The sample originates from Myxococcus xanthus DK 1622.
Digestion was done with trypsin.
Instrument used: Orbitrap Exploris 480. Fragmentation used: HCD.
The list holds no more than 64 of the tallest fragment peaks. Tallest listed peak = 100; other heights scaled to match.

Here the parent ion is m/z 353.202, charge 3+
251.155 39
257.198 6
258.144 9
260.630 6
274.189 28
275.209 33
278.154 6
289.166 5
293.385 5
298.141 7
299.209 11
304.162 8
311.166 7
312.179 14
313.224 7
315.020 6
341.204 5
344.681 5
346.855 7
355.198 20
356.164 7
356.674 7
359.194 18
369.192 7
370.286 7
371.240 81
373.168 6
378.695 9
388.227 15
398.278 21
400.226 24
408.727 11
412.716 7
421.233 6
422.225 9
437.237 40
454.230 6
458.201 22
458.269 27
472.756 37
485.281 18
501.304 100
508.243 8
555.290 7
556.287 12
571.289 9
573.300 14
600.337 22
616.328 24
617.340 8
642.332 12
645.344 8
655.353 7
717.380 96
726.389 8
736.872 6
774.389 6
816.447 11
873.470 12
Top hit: LAGVTDPEKK
Assignment confidence: confident
Molecular formula: C46H80N12O16 | Protein: GMP synthase [glutamine-hydrolyzing] (guaA, Q1D5W6) | Location: 291-300 | Residues the ladder does not order: P7-E8
Labelled peaks: 275.21 = y2 +KK, 501.30 = y4 +PE, 251.16 = y4++, 616.33 = y5 +D, 717.38 = y6 +T, 359.19 = y6++, 816.45 = y7 +V, 408.73 = y7++, 873.47 = y8 +G, 437.24 = y8++, 472.76 = y9++ +A, 257.20 = y2-H2O, 258.14 = int(EK), 355.20 = int(PEK)